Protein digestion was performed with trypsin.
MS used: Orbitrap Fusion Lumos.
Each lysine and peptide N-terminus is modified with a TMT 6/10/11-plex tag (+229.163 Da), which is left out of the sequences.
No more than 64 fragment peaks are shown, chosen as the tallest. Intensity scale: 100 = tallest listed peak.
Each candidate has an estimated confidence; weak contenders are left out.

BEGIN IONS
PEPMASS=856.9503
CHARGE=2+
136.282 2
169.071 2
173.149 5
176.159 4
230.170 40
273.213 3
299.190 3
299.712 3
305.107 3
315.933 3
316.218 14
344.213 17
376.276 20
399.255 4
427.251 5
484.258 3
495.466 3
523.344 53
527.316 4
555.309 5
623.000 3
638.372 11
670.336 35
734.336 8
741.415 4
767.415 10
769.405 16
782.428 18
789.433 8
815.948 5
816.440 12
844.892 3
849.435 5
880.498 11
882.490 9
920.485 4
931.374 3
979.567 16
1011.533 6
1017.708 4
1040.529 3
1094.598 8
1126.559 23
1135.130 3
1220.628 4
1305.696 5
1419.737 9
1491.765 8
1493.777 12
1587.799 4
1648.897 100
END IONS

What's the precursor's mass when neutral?
That works out to 1711.886 Da: (m/z − 1.00728) × 2.

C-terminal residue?
Lysine, K.

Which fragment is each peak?
230.17 cleaved tag
316.22 a1+
344.21 b1+
376.28 y1+
427.25 b2-CH4SO+
523.34 y2+
555.31 b3-CH4SO+
638.37 y3+
670.34 b4-CH4SO+
734.34 b4+
767.42 y4+
769.41 b5-CH4SO+
880.50 y5+
882.49 b6-CH4SO+
979.57 y6+
1011.53 b7-CH4SO+
1094.60 y7+
1126.56 b8-CH4SO+
1305.70 y9-CH4SO+

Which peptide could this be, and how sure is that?
NM[Oxidation]QDVLEDFK
Certainty: probable
Also possible: none

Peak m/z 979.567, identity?
The ion y6+ gives the peak at m/z 979.567; it corresponds to the last 6 residues (VLEDFK), charge 1+.

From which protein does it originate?
Keratin, type II cytoskeletal 7 (KRT86, A0A8I3PV96), residues 168 to 177.

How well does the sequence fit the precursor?
Calculated m/z: 856.9501; error: +0.2 ppm.

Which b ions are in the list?
b1 and b4.